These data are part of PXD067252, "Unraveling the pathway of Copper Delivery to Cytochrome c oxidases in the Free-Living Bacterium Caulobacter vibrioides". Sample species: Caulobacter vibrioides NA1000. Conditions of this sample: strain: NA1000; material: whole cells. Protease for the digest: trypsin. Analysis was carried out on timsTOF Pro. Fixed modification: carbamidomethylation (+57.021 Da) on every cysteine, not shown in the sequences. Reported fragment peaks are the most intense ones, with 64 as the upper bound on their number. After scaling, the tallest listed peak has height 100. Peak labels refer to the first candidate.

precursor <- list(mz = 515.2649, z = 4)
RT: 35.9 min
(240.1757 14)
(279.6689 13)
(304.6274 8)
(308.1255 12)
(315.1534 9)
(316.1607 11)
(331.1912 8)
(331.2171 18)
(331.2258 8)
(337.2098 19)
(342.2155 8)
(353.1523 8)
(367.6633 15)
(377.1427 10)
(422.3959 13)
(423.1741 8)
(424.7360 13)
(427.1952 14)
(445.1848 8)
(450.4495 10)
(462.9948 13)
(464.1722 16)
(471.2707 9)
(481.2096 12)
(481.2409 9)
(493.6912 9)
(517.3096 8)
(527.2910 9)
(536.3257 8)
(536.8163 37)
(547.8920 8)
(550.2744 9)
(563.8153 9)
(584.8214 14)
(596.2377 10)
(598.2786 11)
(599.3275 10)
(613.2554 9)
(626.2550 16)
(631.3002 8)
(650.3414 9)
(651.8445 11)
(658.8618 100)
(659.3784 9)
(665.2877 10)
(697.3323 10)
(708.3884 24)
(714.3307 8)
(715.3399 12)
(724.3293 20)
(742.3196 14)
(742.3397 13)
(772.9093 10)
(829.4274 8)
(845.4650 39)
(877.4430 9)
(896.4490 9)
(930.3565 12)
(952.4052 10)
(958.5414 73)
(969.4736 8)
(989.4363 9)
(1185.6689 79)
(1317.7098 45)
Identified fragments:
331.2171  y2
337.2098  y5^2
427.1952  b5
471.2707  y8-NH3^2
536.3257  y9^2
584.8214  y10-NH3^2
650.3414  y11-NH3^2
658.8618  y11^2
708.3884  y12^2
724.3293  b8-H2O
742.3397  b8
772.9093  y13^2
845.4650  y7
958.5414  y8
1185.6689  y10
Possible peptides:
- SGPGQSEVMNIIGDVKDRR, probability 99%
Modified residues: none; Formula: C84H144N28O30S; Calculated monoisotopic mass: 2057.0324 Da; Precursor mass error: -0.9 ppm; Matched intensity: 45%; Backbone bonds with an ion: 10 of 18; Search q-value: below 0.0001; Protein's organism: Caulobacter vibrioides